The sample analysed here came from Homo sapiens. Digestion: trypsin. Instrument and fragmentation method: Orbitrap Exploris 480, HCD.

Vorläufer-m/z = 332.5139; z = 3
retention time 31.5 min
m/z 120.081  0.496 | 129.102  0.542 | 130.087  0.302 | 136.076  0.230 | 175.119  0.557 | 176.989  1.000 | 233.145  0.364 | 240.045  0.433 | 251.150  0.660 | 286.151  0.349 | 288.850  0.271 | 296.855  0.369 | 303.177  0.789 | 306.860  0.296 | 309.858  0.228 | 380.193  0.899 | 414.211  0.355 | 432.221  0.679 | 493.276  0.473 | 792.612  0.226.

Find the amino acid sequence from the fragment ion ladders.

The neutral mass calculated from the precursor m/z 332.5139 and charge 3+ is 994.520 Da.

In the y series, reading runs from the C-terminus and begins at water plus a proton (19.018):
y1 175.119: +156.101 = R
y2 303.177: +128.058 = Q
y3 432.221: +129.044 = E
Delta (MH+ - last y): 563.31 = residues not identified by this step

b series, reading in from the N-terminus, initial value a proton (1.007):
b2 251.150: +250.143 = possibly H + L/I (order not shown)
b3 380.193: +129.043 = E
b4 493.276: +113.083 = L/I

Joining the ladders at b 493.276 and y 432.221: 71.04 = A

The steps fix (250.143 Da)ELAEQR, where a mass stands for residues that they leave open. L is written for L/I.

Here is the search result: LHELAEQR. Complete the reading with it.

The gap of 250.143 is LH, calculated 250.143.
The whole peptide comes to 994.520 Da, against 994.520 measured.

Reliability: 99%
What each peak is: 380.193 (b3) | 303.177 (y2) | 432.221 (y3) | 251.150 (b2) | 175.119 (y1) | 493.276 (b4) | 414.211 (y3-H2O) | 286.151 (y2-NH3)